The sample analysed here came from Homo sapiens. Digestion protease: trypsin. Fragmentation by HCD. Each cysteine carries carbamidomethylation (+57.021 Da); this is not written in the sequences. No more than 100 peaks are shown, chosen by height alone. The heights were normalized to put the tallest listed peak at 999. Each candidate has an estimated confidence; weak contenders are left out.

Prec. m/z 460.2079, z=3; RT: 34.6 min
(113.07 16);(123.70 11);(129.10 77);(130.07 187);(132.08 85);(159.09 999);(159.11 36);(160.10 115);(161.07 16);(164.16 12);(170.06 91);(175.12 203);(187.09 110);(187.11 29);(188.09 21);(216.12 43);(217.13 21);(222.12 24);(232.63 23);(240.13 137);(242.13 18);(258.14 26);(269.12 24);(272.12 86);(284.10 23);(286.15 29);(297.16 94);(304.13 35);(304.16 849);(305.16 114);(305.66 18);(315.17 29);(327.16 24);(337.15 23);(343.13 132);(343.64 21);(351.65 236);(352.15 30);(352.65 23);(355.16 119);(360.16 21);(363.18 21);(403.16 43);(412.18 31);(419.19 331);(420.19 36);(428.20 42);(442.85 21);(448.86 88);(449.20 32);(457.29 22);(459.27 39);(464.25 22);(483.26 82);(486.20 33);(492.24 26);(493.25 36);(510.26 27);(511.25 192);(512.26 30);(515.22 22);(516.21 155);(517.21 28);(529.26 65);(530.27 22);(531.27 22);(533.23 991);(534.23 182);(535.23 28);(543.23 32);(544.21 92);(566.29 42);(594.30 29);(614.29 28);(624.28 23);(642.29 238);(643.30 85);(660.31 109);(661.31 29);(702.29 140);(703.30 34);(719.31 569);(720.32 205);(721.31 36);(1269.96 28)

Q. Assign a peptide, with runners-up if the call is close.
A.
#1 EKDVGMWNDER | 98%

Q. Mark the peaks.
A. 175.12 (y1), 304.16 (y2), 419.19 (y3), 533.23 (y4), 719.31 (y5), 360.16 (y5^2), 258.14 (b2), 187.09 (b3^2), 529.26 (b5), 660.31 (b6), 286.15 (y2-H2O), 515.22 (y4-H2O), 516.21 (y4-NH3), 702.29 (y5-NH3), 351.65 (y5-NH3^2), 240.13 (b2-H2O), 355.16 (b3-H2O), 511.25 (b5-H2O), 642.29 (b6-H2O), 272.12 (internal DVG), 403.16 (internal DVGM), 159.09 (immonium W), 160.10 (immonium W M+1), 305.16 (y2 M+1), 352.15 (y5-NH3^2 M+1), 352.65 (y5-NH3^2 M+2), 420.19 (y3 M+1), 512.26 (b5-H2O M+1), 517.21 (y4-NH3 M+1), 530.27 (b5 M+1), 534.23 (y4 M+1), 643.30 (b6-H2O M+1), 703.30 (y5-NH3 M+1), 720.32 (y5 M+1)

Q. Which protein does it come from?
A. E-selectin (SELE, P16581), residues 119 to 129.

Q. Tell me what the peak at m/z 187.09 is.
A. The annotation at m/z 187.09 is b3^2, which stands for the first 3 residues (EKD), charge 2+.

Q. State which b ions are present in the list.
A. b2, b3, b5 and b6.

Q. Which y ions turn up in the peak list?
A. y1, y2, y3, y4 and y5.